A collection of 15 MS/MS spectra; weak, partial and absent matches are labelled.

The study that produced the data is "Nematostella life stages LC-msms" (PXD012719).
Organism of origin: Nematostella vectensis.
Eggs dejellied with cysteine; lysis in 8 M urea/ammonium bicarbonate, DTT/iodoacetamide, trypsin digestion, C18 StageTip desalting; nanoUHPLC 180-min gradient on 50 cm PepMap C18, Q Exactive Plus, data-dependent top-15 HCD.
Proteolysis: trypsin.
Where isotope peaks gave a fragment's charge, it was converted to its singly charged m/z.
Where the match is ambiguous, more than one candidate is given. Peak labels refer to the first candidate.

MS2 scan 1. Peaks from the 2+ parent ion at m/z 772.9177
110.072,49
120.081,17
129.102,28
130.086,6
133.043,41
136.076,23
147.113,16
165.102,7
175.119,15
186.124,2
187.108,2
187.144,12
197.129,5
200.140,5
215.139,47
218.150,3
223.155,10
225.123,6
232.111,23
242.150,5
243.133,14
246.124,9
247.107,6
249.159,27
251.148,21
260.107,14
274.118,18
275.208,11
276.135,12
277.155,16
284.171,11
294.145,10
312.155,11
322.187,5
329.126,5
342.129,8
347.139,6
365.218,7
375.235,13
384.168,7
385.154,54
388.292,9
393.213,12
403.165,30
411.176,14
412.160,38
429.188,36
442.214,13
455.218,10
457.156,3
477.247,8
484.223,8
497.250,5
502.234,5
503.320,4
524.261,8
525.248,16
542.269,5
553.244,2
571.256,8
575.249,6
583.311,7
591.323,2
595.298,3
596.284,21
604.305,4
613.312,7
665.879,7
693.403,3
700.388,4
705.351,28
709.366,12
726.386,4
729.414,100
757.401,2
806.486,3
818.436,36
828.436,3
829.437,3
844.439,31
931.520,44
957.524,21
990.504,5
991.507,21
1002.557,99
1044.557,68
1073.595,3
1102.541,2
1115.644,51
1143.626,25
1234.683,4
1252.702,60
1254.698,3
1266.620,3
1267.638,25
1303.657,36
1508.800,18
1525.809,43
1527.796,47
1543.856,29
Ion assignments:
immonium H 110.07
immonium Y 136.08
y1 175.12
b2-H2O 274.12
internal HLA 322.19
y3 375.24
b3-H2O 411.18
b3-NH3 412.16
b3 429.19
b4-H2O 524.26
b4-NH3 525.25
b4 542.27
b5-H2O 595.30
b5-NH3 596.28
y5 604.31
b5 613.31
y6 705.35
b6-NH3 709.37
b6 726.39
y7 818.44
y8 931.52
y9 1002.56
y10 1115.64
y11-H2O 1234.68
y11 1252.70
Leading candidate: QYHLALLTNDTVR with an M+1 precursor
Probability correct: 0.99
Runners-up: none close
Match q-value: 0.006; Protein's organism: Nematostella vectensis

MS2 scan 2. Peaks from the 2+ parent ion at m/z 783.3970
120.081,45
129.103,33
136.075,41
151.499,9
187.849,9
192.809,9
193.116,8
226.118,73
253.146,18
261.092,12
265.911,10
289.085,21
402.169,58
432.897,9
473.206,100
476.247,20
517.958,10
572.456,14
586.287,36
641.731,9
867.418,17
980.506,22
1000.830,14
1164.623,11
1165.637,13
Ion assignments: -
Leading candidate: no peptide assigned

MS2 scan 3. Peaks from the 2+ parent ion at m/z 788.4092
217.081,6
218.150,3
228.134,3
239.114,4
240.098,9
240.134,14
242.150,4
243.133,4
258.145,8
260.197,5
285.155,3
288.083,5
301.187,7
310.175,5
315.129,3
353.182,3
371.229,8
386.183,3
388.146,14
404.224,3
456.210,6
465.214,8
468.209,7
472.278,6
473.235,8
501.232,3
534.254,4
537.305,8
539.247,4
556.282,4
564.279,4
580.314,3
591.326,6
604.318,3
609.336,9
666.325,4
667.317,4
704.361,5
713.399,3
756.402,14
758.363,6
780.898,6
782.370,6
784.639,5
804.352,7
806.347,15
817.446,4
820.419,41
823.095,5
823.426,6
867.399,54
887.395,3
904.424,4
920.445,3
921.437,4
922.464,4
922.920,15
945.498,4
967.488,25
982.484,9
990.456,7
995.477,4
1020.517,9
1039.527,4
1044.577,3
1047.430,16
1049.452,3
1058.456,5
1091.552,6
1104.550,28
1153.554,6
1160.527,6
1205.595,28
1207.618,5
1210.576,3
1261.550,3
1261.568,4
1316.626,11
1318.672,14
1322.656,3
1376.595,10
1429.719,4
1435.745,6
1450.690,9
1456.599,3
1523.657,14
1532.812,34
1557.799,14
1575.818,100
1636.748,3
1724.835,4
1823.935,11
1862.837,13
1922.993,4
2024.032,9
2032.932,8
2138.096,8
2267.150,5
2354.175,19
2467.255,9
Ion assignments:
b2-H2O 240.13
b2 258.15
y2 260.20
y6-H2O++ 353.18
b3 371.23
internal THF 386.18
b4 472.28
y4 537.31
b5-H2O 591.33
b5 609.34
b6 756.40
y7 820.42
y8 967.49
b9 1039.53
y9 1104.55
b10 1153.55
y10 1205.60
b11 1316.63
y11 1318.67
b12 1429.72
prec 1575.82
Leading candidate: (+43.01)-TIITHFPADNYIK
Probability correct: 0.75
Runners-up: none close

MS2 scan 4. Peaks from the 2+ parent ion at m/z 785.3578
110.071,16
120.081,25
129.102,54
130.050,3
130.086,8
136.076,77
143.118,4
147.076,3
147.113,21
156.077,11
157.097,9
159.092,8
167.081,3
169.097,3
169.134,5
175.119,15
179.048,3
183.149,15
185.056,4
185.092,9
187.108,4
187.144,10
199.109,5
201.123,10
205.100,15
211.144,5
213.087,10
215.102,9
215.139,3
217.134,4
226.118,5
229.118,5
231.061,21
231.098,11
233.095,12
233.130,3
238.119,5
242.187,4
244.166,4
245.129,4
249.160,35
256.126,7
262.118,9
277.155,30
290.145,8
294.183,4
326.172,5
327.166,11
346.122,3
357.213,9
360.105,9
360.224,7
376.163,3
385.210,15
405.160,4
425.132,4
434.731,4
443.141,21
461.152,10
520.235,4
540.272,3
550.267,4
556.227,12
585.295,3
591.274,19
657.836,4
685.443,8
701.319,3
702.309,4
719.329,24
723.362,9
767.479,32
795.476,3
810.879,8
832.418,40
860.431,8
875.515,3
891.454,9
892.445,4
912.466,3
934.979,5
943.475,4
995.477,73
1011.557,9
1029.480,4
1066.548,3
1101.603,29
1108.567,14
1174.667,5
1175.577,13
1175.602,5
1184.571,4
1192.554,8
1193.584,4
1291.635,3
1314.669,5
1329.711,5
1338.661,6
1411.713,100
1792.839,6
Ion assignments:
immonium Y 136.08
y1 175.12
b2 231.06
y2 290.15
internal DET 346.12
b3 360.11
b4-H2O 443.14
b4 461.15
y4 520.24
b5-H2O 556.23
y5 591.27
y6-H2O 701.32
y6-NH3 702.31
y6 719.33
y7 832.42
y8 995.48
y9 1108.57
y11 1338.66
Leading candidate: DDETLYLQATEDR with an M+1 precursor
Probability correct: 0.90
Runners-up: none close

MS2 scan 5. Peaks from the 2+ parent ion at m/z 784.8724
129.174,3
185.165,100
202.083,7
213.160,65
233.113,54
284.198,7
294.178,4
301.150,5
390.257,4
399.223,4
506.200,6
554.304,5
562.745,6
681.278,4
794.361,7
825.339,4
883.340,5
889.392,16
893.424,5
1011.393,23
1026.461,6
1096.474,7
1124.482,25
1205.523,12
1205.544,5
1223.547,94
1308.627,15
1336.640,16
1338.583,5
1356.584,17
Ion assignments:
a2 185.17
b2 213.16
y2 233.11
b3 284.20
b4 399.22
y10 1026.46
b13-H2O 1205.54
b13 1223.55
a14 1308.63
b14 1336.64
y14-H2O 1338.58
y14 1356.58
Leading candidate: LVADGSPHC(+57.02)GTAGIVD
Probability correct: 0.90
Runners-up: none close
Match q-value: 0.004

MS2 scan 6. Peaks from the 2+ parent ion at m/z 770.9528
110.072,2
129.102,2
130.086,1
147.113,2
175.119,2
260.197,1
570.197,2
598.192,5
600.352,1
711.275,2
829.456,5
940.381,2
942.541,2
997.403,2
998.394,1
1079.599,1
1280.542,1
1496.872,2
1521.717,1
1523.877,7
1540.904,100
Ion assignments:
y1 175.12
prec 1540.90
Leading candidate: RC(+57.02)ITGVLPTLAALR
Probability correct: 0.50
Runners-up: none close

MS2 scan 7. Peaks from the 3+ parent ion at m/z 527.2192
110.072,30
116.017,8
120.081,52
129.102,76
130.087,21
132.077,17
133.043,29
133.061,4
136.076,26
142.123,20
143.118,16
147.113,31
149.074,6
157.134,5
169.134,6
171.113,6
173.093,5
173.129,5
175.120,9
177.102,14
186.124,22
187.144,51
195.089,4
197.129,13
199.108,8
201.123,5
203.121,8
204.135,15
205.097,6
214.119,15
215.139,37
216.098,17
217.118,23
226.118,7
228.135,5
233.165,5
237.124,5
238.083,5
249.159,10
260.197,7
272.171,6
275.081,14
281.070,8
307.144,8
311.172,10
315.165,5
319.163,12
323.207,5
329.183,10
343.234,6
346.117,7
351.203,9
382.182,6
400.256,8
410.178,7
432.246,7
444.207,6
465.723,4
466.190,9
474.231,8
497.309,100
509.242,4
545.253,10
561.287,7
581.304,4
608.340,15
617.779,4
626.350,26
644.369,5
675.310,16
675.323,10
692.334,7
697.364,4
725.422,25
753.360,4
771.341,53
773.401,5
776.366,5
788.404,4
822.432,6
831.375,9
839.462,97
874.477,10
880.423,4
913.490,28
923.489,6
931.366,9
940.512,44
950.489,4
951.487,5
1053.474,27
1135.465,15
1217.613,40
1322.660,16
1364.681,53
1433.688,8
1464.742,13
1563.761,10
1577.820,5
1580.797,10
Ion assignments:
immonium H 110.07
immonium F 120.08
y1-H2O 129.10
y1-NH3 130.09
immonium C(cam) 133.04
y1 147.11
b2 275.08
y2 307.14
b3 346.12
y3 444.21
y7++ 466.19
y4 545.25
y10++ 617.78
y6 771.34
y7 931.37
y9 1135.47
Leading candidate: NC(+57.02)AVGFC(+57.02)PETHC(+57.02)K
Probability correct: 0.99
Runners-up: none close
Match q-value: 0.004; Protein's organism: Nematostella vectensis

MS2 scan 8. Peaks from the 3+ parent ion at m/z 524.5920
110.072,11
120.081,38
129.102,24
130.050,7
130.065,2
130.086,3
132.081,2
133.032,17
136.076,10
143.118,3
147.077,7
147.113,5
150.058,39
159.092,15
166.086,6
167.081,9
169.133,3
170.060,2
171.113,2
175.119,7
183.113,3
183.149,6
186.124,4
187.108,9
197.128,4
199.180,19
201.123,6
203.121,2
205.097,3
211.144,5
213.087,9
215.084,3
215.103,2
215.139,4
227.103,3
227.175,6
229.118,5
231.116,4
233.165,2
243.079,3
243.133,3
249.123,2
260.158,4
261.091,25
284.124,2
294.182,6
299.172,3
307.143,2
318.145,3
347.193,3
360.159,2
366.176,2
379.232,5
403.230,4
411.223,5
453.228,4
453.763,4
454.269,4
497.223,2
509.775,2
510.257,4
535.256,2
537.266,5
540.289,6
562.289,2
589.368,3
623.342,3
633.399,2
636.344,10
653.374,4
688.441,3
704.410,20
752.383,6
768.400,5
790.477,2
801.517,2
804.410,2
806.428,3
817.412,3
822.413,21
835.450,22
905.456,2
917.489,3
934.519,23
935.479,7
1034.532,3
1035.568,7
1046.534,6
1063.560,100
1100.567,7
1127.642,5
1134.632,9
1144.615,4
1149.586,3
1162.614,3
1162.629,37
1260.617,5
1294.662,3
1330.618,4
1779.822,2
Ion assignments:
immonium H 110.07
y1 150.06
y2-H2O 261.09
internal MVE 360.16
internal DLH 366.18
b4 454.27
b6 704.41
b7 835.45
b8-NH3 917.49
b8 934.52
a9 1035.57
b9-NH3 1046.53
b9 1063.56
a10 1134.63
b10-H2O 1144.62
b10 1162.63
Leading candidate: KPIDLHMVEVMEM
Probability correct: 0.99
Runners-up: none close
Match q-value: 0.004; Protein's organism: Nematostella vectensis

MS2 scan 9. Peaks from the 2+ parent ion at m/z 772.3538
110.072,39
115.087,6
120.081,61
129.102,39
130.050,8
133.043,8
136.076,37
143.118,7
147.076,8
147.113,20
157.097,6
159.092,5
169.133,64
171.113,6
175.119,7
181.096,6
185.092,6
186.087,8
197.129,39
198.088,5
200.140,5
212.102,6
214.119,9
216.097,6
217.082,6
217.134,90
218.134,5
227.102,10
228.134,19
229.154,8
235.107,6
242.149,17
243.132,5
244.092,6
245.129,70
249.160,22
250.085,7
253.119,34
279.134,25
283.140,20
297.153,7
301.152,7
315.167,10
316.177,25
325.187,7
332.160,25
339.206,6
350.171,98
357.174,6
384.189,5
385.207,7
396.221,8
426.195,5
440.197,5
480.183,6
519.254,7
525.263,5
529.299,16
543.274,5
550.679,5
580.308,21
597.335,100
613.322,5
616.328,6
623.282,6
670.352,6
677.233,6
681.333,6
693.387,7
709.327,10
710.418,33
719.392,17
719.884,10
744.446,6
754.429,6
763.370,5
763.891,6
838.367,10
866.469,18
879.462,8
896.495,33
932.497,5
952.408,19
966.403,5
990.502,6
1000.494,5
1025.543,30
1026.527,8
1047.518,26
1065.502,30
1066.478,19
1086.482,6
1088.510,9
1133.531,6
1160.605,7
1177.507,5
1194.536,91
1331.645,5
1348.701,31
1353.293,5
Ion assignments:
immonium H 110.07
immonium F 120.08
b2 217.08
internal GGL 228.13
y2-H2O 235.11
internal EGG 244.09
y2 253.12
y3-H2O 332.16
y3 350.17
internal DIQ 357.17
a6 681.33
b6 709.33
b7 838.37
b9 952.41
b10 1065.50
y10 1086.48
b11-NH3 1177.51
b11 1194.54
Leading candidate: TDIQNHEGGLEPFS
Probability correct: 0.99
Runners-up: none close
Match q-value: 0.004

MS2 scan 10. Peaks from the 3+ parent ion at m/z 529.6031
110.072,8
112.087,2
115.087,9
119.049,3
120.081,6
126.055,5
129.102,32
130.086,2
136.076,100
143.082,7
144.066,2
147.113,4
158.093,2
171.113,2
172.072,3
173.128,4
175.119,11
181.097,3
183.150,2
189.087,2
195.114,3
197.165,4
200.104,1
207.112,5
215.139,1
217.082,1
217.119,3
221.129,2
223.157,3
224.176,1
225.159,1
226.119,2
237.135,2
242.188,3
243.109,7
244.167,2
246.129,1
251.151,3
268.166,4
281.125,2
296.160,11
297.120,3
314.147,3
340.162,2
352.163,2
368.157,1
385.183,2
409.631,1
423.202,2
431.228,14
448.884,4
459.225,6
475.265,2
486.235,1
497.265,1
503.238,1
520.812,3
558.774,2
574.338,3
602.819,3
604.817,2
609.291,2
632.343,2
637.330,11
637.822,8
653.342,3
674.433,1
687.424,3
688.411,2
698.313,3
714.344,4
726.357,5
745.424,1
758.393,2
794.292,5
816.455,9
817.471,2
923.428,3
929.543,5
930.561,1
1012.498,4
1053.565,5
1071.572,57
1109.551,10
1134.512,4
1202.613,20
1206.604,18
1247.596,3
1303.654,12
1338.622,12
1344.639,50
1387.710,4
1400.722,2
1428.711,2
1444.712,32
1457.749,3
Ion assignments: -
Leading candidate: unidentified

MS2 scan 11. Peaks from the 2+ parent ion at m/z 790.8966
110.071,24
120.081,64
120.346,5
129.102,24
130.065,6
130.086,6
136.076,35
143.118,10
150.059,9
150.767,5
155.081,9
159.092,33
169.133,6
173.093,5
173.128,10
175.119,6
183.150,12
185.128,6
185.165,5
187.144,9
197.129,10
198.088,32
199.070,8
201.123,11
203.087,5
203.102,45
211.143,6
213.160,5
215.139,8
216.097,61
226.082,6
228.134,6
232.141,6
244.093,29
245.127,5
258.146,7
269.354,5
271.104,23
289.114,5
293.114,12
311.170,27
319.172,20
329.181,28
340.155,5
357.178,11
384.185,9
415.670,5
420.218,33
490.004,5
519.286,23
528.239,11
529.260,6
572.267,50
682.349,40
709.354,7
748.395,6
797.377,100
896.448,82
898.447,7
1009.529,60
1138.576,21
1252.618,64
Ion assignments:
immonium Y 136.08
internal VT-CO 173.13
y1 175.12
internal LV-CO 185.17
internal TL-CO 187.14
internal TL-H2O 197.13
b2-H2O 198.09
internal VT 201.12
internal LV 213.16
internal TL 215.14
b2 216.10
internal NE-H2O 226.08
internal LN 228.13
y2 232.14
internal NE 244.09
b3-H2O 311.17
y3 319.17
b3 329.18
internal LNE 357.18
y4 420.22
y5 519.29
b5 572.27
y6 682.35
y7 797.38
y8 896.45
y9 1009.53
y10 1138.58
y11 1252.62
Leading candidate: (+43.01)-ATLNELVDYVTSGR
Probability correct: 0.85
Runners-up: none close
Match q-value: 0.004; Protein's organism: Nematostella vectensis

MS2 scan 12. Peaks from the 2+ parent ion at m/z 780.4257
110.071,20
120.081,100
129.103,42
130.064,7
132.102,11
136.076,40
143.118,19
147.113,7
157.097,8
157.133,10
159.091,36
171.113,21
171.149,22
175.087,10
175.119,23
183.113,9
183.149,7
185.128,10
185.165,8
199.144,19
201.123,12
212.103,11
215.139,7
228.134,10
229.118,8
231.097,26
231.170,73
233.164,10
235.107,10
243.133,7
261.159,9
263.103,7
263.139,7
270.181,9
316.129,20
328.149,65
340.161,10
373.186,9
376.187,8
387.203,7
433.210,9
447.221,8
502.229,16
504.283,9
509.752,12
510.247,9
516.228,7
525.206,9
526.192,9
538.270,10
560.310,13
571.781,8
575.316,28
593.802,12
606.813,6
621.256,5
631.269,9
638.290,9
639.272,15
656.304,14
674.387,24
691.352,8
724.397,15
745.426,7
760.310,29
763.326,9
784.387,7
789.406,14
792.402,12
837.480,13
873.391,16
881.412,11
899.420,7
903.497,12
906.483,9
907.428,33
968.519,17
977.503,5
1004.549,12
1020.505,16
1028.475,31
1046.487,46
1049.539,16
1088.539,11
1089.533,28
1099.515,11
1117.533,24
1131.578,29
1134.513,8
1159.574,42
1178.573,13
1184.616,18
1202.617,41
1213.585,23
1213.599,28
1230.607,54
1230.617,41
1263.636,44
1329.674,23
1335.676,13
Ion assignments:
immonium F 120.08
y1 132.10
y2 231.17
internal AVV 270.18
internal DFI 376.19
internal DFIA 447.22
internal LKDF 504.28
b6-H2O 525.21
b6-NH3 526.19
b11-NH3++ 571.78
b7-H2O 638.29
b7-NH3 639.27
b7 656.30
b8 784.39
b9-H2O 881.41
b9 899.42
b10-H2O 1028.48
b10 1046.49
a11 1131.58
b11 1159.57
a12 1202.62
b12-NH3 1213.59
b12 1230.61
b13 1329.67
Leading candidate: EGANNGLKDFIAVVL
Probability correct: 0.99
Runners-up: none close
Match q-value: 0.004

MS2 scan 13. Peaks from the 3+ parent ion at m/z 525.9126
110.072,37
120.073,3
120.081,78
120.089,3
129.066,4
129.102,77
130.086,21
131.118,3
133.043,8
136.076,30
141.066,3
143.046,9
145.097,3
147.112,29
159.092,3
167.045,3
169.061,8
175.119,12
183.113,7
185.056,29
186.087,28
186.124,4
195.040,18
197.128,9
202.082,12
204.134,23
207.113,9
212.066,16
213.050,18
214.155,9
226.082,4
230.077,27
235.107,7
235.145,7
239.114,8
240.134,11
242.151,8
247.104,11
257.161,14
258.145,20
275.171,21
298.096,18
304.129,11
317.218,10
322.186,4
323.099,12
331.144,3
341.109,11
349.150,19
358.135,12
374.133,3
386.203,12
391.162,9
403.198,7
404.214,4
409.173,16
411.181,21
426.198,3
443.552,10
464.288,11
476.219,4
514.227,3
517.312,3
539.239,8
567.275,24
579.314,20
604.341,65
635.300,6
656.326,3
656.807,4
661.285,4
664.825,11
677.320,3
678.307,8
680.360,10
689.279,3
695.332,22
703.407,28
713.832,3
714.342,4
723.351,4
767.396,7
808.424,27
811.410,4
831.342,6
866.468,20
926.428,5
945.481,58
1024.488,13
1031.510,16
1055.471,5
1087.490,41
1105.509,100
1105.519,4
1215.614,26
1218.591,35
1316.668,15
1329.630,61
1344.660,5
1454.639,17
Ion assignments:
immonium F 120.08
y1-H2O 129.10
y1-NH3 130.09
y1 147.11
y2-H2O 186.12
y2 204.13
a2 207.11
b2 235.11
y3 317.22
y4 464.29
y9-H2O++ 476.22
y5 579.31
y6 680.36
y7 767.40
Leading candidate: FSKEDSN(+0.98)STDFIGK
Probability correct: 0.65
Runners-up: FSKEDSNSTDFIGK with an M+1 precursor (0.25)
Protein's organism: Nematostella vectensis

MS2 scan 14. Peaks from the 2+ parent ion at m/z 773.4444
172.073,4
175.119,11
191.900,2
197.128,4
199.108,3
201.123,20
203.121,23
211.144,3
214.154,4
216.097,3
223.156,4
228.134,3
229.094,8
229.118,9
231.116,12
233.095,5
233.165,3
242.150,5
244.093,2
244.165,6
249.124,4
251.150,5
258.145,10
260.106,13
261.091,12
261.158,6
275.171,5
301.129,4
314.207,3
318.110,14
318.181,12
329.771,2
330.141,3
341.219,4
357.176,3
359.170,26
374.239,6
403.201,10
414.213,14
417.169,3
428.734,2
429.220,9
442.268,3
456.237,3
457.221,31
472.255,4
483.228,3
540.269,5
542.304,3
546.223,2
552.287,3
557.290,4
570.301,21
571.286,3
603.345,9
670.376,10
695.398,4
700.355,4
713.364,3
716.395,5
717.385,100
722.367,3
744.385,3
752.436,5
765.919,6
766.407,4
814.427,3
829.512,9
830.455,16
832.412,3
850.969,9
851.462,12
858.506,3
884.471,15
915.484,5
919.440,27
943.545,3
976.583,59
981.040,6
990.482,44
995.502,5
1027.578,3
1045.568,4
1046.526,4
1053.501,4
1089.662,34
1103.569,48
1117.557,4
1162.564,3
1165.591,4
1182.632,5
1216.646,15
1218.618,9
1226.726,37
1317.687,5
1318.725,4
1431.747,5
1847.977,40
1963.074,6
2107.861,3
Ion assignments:
y2-NH3 258.15
y2 275.17
y3 374.24
internal YHL 414.21
a3 429.22
internal LTQV 442.27
b3 457.22
a4 542.30
b4-H2O 552.29
b4 570.30
y5 603.35
y11++ 695.40
y7 829.51
b6 830.46
b7 943.55
y8 976.58
y9 1089.66
y10 1226.73
Leading candidate: (+43.01)-LYHLFLLTQVQK
Probability correct: 0.80
Runners-up: none close

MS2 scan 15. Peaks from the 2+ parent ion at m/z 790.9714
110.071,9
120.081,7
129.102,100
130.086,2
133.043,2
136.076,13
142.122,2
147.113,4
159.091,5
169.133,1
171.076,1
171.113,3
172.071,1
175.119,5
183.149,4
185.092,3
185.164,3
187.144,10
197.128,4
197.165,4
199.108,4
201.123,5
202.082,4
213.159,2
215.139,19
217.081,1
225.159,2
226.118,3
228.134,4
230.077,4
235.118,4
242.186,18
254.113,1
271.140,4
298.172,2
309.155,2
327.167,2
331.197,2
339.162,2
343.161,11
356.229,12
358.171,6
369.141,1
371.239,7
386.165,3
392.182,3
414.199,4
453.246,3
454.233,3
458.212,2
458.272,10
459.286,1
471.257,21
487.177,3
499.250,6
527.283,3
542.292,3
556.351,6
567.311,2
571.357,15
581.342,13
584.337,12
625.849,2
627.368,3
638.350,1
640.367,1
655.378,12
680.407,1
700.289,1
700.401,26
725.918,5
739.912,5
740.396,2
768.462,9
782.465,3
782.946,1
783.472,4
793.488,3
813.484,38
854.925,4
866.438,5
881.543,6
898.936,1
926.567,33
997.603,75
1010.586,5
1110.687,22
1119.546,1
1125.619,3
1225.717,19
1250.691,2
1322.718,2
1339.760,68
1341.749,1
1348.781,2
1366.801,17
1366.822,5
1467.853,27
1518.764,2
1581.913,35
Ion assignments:
y2-H2O 197.13
internal LS 201.12
internal ND-CO 202.08
y2 215.14
b2-NH3 225.16
internal ND 230.08
b2 242.19
internal NDI 343.16
b3 356.23
internal KND 358.17
y3 371.24
internal NDIA 414.20
b4-H2O 453.25
b4-NH3 454.23
y4 458.27
b4 471.26
b5-NH3 567.31
y5 571.36
b5 584.34
b6-NH3 638.35
b6 655.38
y6 700.40
y13-NH3++ 725.92
b7 768.46
prec-NH3++ 782.47
y7 813.48
b8 881.54
y8 926.57
y9 997.60
b9 1010.59
y10 1110.69
y11 1225.72
y12 1339.76
b12 1366.80
y13 1467.85
Leading candidate: IKNDIALLELSRPV
Probability correct: 0.99
Runners-up: none close
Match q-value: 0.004; Protein's organism: Nematostella vectensis